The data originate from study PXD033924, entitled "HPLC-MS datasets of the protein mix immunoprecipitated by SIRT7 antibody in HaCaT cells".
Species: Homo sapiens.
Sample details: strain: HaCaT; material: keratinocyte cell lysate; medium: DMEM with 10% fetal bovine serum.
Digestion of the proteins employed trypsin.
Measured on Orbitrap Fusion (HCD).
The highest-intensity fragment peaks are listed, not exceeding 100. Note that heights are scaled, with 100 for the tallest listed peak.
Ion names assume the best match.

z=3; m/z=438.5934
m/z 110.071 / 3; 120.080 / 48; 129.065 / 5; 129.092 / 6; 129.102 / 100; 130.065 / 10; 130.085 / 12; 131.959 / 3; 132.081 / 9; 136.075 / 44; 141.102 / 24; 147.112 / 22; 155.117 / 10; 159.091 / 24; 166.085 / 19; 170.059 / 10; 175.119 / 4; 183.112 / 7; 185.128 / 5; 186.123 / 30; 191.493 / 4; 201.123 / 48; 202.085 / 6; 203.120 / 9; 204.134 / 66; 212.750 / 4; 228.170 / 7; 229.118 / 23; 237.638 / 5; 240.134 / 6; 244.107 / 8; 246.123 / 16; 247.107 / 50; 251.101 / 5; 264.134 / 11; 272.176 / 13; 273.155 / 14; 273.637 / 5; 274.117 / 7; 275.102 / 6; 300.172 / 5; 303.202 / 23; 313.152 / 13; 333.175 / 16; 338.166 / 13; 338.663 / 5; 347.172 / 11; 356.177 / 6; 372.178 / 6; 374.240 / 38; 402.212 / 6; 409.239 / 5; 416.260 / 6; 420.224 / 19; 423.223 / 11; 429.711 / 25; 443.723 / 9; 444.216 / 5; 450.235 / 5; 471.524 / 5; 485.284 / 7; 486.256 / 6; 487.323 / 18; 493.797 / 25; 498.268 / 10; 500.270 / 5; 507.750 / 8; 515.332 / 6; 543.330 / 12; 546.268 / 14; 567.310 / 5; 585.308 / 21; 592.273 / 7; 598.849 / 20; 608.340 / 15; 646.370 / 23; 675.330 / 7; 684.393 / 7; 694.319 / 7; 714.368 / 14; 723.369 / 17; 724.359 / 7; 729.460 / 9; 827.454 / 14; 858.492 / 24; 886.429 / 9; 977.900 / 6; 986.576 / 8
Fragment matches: 129.102 -> y1-H2O | 204.134 -> y2 | 201.123 -> a2 | 374.240 -> y4 | 186.123 -> y2-H2O | 493.797 -> y9^2 | 858.492 -> y8 | 229.118 -> b2 | 303.202 -> y3 | 147.112 -> y1 | 598.849 -> y11-H2O^2 | 487.323 -> y5 | 714.368 -> b6 | 827.454 -> b7 | 543.330 -> y10^2 | 130.085 -> y1-NH3 | 485.284 -> y9-NH3^2 | 486.256 -> internal-EVKE | 372.178 -> internal-EEL | 567.310 -> b5-H2O | 500.270 -> internal-KEEL
Possible peptides:
1) VEVKEELLAVGK [99%]
PTMs: none | Elemental formula: C59H104N14O19 | Calculated monoisotopic mass: 1312.7602 Da | Matched intensity: 41% | Precursor neutral mass: 1312.758 Da